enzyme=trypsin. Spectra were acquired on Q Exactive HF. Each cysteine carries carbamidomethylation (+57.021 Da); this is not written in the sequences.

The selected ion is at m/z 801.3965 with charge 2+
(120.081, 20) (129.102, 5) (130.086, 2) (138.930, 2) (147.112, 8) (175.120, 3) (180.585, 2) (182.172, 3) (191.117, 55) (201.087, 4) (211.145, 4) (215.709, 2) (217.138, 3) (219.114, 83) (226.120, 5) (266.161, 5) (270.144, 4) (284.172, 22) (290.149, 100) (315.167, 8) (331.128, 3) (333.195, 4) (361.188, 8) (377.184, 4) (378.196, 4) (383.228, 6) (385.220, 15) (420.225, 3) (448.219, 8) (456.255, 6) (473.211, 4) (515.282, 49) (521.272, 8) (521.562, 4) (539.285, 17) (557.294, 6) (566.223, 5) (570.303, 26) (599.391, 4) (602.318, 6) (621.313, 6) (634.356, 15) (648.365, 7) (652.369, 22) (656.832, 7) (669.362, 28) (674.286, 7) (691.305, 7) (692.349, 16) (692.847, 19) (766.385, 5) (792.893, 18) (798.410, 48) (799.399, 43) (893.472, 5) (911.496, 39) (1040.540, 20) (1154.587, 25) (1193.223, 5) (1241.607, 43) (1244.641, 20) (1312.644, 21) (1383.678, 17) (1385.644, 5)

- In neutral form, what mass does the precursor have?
  Take the m/z, subtract 1.00728, multiply what remains by 2, and you get 1600.778 Da.

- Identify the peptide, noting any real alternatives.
  AFAASNELEVNATHK
Match probability: 99%

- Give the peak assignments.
  120.08 imm(F); 129.10 y1-H2O; 130.09 y1-NH3; 147.11 y1; 191.12 a2; 219.11 b2; 266.16 y2-H2O; 284.17 y2; 290.15 b3; 331.13 int(SNE); 333.20 a4; 361.19 b4; 377.18 int(FAAS); 385.22 y3; 420.23 a5; 448.22 b5; 456.26 y4; 570.30 y5; 621.31 y11^2+; 656.83 y12^2+; 669.36 y6; 674.29 b7-NH3; 691.31 b7; 692.35 y13^2+; 692.85 y13^2+ 13C; 792.89 p-NH3^2+; 798.41 y7; 893.47 y8-H2O; 911.50 y8; 1040.54 y9; 1154.59 y10; 1241.61 y11; 1312.64 y12; 1383.68 y13